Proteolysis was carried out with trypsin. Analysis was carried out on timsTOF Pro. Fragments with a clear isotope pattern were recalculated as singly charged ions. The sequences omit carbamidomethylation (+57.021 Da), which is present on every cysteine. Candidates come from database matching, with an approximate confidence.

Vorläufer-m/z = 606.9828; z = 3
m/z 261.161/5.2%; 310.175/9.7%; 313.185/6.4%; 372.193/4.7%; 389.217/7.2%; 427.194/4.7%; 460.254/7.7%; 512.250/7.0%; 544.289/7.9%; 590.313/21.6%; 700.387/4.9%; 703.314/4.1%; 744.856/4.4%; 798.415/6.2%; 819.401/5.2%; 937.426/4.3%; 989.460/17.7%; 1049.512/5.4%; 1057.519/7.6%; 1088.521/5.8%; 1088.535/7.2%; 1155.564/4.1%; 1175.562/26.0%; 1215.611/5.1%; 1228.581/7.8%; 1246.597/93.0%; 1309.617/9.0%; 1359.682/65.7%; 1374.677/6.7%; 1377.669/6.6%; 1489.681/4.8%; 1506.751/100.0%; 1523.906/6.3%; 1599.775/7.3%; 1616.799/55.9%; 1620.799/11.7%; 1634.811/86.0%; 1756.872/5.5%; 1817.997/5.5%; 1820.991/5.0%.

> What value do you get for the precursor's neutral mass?
The neutral mass is 1817.927 Da, from (m/z − 1.00728) × 3.

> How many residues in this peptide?
Residues: 15.

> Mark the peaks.
mz,ion
310.175,y2
544.289,y4
700.387,y5
989.460,y7
1088.535,y8
1175.562,y9
1246.597,y10
1359.682,y11
1506.751,y12
1634.811,y13
313.185,b3
460.254,b4
1228.581,y10-18
1616.799,y13-18
261.161,int(FL)
389.217,int(IQF)

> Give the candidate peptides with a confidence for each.
AIQFLASVCERPHYK
Est. probability: 0.99